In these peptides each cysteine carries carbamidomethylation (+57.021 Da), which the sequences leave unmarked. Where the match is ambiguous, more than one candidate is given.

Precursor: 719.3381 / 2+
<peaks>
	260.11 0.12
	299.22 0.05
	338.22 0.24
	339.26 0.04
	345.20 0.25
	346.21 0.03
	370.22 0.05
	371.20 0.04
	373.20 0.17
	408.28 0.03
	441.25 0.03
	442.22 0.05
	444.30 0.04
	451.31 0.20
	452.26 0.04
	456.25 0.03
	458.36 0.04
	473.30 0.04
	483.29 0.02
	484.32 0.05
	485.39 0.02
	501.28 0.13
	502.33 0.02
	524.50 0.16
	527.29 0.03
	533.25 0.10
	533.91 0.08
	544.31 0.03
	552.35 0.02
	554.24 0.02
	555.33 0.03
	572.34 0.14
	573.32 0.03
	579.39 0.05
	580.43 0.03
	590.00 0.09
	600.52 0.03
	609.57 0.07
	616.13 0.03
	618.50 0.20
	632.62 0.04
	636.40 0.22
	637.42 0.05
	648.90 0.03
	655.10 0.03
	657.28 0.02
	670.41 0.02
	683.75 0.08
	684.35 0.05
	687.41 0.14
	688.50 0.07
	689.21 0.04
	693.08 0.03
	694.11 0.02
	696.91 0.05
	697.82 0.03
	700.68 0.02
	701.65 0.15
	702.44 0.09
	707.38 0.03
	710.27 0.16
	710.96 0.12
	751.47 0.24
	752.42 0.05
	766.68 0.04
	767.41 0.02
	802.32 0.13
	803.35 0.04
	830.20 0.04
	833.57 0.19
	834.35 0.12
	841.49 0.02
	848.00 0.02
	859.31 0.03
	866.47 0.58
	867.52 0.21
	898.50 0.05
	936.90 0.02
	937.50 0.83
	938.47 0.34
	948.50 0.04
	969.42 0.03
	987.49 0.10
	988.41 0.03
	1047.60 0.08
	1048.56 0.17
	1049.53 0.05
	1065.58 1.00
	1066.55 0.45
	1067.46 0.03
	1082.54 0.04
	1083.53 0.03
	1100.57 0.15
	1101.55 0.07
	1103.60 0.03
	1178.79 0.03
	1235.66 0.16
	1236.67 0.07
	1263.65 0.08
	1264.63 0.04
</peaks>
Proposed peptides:
* AMGIQADDGQIYR (prob. 99%)
Molecular formula: C60H96N18O21S; Precursor mass error: -7.1 ppm; Bond coverage: 11 of 12; Protein: Dihydrodipicolinate reductase N-terminal domain-containing protein (CHLRE_16g656300v5, A8J8G6); Position in protein: 179-191; Order taken from the database: A1-M2
Peak annotations: y2 at 338.22; y3 at 451.31; y4 at 579.39; y5 at 636.40; y6 at 751.47; y7 at 866.47; y8 at 937.50; y9 at 1065.58; y9^2 at 533.25; y10^2 at 590.00; y11 at 1235.66; y11^2 at 618.50; b3 at 260.11; b4 at 373.20; b5 at 501.28; b6 at 572.34; b7 at 687.41; b8 at 802.32; b9 at 859.31; b10 at 987.49; b11 at 1100.57; b12 at 1263.65; y9-H2O at 1047.60; y9-NH3 at 1048.56; y9-H2O^2 at 524.50; b5-H2O at 483.29; b5-NH3 at 484.32; b6-H2O at 554.24; b6-NH3 at 555.33; b7-NH3 at 670.41; b9-H2O at 841.49; b10-H2O at 969.42; b11-H2O at 1082.54; a4 at 345.20; a5 at 473.30; a6 at 544.31; parent-H2O^2 at 710.27; y3+i at 452.26; b5+i at 502.33; b6+i at 573.32; y5+i at 637.42; b7+i at 688.50; y6+i at 752.42; b8+i at 803.35; y7+i at 867.52; y8+i at 938.47; b10+i at 988.41; y9-NH3+i at 1049.53; y9+i at 1066.55; b11+i at 1101.55; y11+i at 1236.67; b12+i at 1264.63

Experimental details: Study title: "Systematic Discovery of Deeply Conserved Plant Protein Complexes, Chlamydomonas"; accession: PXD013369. Sample species: Chlamydomonas reinhardtii. Experimental condition: run type: fraction series; strain: UTEX 2337 (cell wall-less); material: whole cells; extract: nuclear extract (CelLytic PN kit); method: size exclusion fractionation (BioSep-SEC-s4000), Orbitrap Fusion; fraction: 34. For digestion, trypsin was used. Expect fragment mass errors of up to 0.5 m/z.